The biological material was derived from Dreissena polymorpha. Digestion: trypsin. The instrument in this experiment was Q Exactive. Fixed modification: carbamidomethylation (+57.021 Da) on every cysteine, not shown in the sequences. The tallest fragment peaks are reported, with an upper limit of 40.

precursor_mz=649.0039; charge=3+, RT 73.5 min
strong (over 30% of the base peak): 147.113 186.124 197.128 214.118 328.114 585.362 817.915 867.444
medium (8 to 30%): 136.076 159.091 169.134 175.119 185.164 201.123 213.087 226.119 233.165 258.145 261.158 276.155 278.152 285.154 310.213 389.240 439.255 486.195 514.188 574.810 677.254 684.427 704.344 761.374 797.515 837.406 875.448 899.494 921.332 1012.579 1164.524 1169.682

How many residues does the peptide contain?
The peptide has 16 residues.

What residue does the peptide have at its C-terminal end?
The residue is lysine (K).

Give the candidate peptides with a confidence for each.
VPDDWYEDKLVPVLEK (0.99)

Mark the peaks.
- 136.08: imm. Y
- 147.11: y1+
- 159.09: imm. W
- 169.13: a2+
- 197.13: b2+
- 258.15: y2-H2O+
- 276.16: y2+
- 310.21: int LVP
- 328.11: int PDD
- 389.24: y3+
- 439.26: int PVLE
- 585.36: y5+
- 677.25: int PDDWY
- 684.43: y6+
- 797.52: y7+
- 1169.68: y10+

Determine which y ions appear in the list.
y1, y2, y3, y5, y6, y7 and y10.

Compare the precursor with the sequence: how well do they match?
The calculated m/z comes out at 649.0033, for an error of +0.9 ppm.

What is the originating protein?
RRM domain-containing protein (DPMN_181080, A0A9D4DDS2), residues 187 to 202.